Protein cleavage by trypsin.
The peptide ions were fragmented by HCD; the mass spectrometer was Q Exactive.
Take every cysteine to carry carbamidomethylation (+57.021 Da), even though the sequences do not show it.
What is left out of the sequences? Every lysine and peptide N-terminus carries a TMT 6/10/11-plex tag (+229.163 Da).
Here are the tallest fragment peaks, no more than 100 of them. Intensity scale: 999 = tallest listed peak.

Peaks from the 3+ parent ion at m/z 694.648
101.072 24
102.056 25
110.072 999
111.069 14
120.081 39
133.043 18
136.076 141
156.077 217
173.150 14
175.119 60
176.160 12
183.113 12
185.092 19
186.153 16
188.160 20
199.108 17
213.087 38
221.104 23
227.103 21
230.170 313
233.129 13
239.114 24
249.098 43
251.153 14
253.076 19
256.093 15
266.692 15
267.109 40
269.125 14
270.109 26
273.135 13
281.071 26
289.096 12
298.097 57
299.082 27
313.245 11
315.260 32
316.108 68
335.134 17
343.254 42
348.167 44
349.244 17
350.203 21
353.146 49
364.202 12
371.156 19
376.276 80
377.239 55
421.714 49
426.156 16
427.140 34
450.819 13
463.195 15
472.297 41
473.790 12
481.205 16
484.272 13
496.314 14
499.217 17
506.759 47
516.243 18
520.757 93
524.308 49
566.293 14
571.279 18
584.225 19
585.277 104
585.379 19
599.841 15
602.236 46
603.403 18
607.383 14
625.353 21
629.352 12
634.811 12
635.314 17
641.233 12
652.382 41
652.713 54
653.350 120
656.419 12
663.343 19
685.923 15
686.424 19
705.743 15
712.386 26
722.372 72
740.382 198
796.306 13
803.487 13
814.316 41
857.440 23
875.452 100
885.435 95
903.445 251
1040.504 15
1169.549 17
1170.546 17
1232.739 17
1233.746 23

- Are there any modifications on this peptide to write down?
  Nope.

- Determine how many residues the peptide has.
  The peptide has 15 residues.

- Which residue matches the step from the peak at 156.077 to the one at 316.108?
  The spacing of 160.031 matches cysteine (C) with carbamidomethylation, whose residue mass is 160.031.

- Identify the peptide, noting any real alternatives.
  #1 FFESYHEVPDGTQCH [99%]

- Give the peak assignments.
  156.077 = y1; 316.108 = y2; 602.236 = y5; 814.316 = y7; 377.239 = b1; 524.308 = b2; 653.350 = b3; 740.382 = b4; 903.445 = b5; 1040.504 = b6; 520.757 = b6²⁺; 1169.549 = b7; 585.277 = b7²⁺; 634.811 = b8²⁺; 298.097 = y2-H2O; 426.156 = y3-H2O; 427.140 = y3-NH3; 584.225 = y5-H2O; 796.306 = y7-H2O; 722.372 = b4-H2O; 885.435 = b5-H2O; 349.244 = a1; 496.314 = a2; 625.353 = a3; 712.386 = a4; 875.452 = a5; 185.092 = int PD-CO; 213.087 = int PD; 239.114 = int HE-CO; 249.098 = int HE-H2O; 267.109 = int HE; 270.109 = int PDG; 289.096 = int QC; 371.156 = int PDGT; 499.217 = int PDGTQ; 101.072 = imm. Q; 102.056 = imm. E; 110.072 = imm. H; 120.081 = imm. F; 133.043 = imm. C(cam); 136.076 = imm. Y; 230.170 = tag ion; 635.314 = b8²⁺+i; 1170.546 = b7+i

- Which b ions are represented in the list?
  b1, b2, b3, b4, b5, b6, b7 and b8.

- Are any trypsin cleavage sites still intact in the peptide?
  There are none.